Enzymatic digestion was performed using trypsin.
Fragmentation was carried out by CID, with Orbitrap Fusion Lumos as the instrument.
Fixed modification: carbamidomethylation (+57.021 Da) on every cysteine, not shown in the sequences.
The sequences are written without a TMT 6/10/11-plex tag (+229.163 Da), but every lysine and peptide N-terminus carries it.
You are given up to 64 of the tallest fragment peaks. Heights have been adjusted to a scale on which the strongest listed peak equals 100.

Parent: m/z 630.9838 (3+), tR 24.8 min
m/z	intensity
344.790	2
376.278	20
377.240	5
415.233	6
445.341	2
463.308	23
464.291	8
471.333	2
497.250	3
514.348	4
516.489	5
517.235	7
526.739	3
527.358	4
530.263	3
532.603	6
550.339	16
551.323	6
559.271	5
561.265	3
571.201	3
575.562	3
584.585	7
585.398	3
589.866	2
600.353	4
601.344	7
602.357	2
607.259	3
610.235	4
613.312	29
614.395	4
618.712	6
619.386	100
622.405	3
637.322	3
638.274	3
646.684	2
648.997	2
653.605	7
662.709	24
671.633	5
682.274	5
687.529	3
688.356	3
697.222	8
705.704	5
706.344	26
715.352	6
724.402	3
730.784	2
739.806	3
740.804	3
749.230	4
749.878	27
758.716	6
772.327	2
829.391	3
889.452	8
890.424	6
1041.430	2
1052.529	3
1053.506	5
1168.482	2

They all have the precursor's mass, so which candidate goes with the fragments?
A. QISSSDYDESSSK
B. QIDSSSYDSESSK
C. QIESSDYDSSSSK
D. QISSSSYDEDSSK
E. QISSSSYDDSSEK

C fits best. In terms of matched b and y ions, the counts are 3 for A, 3 for B, 8 for C, 3 for D and 1 for E.

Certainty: 0.99
Peaks accounted for:
y1	376.28
y2	463.31
y3	550.34
y5	724.40
y8 2+	559.27
b3	600.35
b6	889.45
b7	1052.53